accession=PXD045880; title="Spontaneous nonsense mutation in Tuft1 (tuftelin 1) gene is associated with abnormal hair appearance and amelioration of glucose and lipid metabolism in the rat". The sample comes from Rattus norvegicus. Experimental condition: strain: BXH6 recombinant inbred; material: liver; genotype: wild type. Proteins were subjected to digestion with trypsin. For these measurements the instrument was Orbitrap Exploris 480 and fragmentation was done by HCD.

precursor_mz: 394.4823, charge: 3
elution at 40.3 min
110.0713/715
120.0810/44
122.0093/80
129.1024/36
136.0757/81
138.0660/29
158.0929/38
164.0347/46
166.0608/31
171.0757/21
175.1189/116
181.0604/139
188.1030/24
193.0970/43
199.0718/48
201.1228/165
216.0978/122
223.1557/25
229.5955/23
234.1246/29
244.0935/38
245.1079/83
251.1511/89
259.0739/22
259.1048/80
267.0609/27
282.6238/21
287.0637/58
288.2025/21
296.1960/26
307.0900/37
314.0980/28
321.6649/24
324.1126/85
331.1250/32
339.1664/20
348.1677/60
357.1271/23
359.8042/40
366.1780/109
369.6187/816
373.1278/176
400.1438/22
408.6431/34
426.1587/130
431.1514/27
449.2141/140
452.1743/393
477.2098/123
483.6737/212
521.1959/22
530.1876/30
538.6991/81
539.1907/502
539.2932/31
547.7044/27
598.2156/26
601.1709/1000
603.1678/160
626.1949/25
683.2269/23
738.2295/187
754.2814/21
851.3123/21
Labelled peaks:
* 110.07 = imm(H)
* 158.09 = y1-17
* 175.12 = y1
* 188.10 = a2
* 199.07 = b2-17
* 216.10 = b2
* 223.16 = int(LH-28)
* 244.09 = int(QD)
* 251.15 = int(LH)
* 282.62 = b5-17^2+
* 287.06 = int(HC(+45.99))
* 307.09 = y2-17
* 314.10 = b3-17
* 324.11 = y2
* 331.13 = b3
* 366.18 = int(DLH)
* 369.62 = y6^2+
* 400.14 = int(LHC(+45.99))
* 426.16 = y7^2+
* 452.17 = y4
* 483.67 = y8^2+
* 538.70 = y9-18^2+
* 539.19 = y9-17^2+
* 547.70 = y9^2+
* 601.17 = y5
* 738.23 = y6
* 851.31 = y7
Interpretation: SQDLHC(+45.99)GAC(+45.99)R (0.99)
Formula: C43H72N16O15S4
Theoretical neutral mass: 1180.4246 Da
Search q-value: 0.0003
Species: Rattus norvegicus
Observed mass: 1180.425 Da